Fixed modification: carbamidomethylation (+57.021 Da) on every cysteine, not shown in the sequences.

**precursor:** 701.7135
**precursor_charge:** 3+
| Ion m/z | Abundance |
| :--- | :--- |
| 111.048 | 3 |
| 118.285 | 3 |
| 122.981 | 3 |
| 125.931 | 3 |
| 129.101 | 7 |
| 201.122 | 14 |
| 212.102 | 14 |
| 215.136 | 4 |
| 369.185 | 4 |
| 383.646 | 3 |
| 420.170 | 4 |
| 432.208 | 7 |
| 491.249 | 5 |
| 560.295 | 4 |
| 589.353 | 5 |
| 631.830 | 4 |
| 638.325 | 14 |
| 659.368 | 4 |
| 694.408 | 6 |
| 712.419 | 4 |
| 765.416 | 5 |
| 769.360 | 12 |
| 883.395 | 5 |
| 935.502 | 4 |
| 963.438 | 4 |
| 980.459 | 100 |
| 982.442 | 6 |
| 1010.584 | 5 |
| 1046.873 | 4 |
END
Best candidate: ELIKDLLNALPNMFTNTR (prob. 90%)
Modified residues: none
Formula: C93H155N25O28S
Precursor mass error: -0.4 ppm
Share of listed intensity explained: 68%
Protein: Protein transport protein Sec24B (SEC24B, O95487)
Fragment ions:
- internal-PN, 212.102
- a2, 215.136
- y4, 491.249
- y5, 638.325
- b12-NH3(2+), 659.368
- b6-H2O, 694.408
- b6, 712.419
- y6, 769.360
- y7, 883.395
- y8-NH3, 963.438
- y8, 980.459
- b9, 1010.584

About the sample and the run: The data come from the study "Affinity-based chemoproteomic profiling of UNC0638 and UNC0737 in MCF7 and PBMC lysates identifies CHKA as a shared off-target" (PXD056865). Source species: Homo sapiens. Recorded for this sample: strain: peripheral blood mononuclear cells; material: whole cell lysate; extract: affinity pull-down on immobilised UNC0965 (biotinylated UNC0638). The digesting enzyme was trypsin. Data acquired on Q Exactive. Charge deconvolution was applied to those fragments whose charge was readable.